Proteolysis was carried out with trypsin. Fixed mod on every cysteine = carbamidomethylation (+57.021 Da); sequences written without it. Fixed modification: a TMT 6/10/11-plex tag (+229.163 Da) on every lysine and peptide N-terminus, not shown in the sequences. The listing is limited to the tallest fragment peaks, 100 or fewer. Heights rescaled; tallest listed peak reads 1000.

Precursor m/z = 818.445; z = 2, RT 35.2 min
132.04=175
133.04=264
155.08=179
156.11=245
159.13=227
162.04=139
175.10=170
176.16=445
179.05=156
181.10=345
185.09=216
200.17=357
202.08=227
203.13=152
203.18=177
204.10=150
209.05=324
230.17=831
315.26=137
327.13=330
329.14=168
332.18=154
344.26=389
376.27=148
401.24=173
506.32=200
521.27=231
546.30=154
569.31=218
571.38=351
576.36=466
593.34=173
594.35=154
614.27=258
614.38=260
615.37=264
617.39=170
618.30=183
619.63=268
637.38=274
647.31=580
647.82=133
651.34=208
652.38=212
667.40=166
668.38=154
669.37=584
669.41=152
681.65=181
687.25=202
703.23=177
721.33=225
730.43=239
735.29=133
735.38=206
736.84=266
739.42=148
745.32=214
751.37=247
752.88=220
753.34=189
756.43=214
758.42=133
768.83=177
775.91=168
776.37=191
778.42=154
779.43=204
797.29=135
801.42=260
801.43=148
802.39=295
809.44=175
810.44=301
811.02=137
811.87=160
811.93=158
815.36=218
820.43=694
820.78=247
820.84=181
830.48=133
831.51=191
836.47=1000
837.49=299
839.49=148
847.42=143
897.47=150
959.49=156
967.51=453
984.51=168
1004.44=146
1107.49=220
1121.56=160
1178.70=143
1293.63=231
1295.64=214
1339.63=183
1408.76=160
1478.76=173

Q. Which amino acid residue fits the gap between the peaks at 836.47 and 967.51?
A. A gap of 131.04 fits methionine (M), residue mass 131.04.

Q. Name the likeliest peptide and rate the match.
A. LPNDMPYAEK
Conf.: fairly high, 95%

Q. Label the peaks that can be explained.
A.
739.42  y4
836.47  y5
967.51  y6
1293.63  y9
647.31  y9 2+
669.37  b4
897.47  b6
315.26  a1
809.44  parent-H2O 2+
230.17  tag ion

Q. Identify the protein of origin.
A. ABC transporter domain-containing protein (HaLaN_15859, A0A699ZB92, Haematococcus lacustris), residues 71 to 80; it is shared, with other genes numbering 1.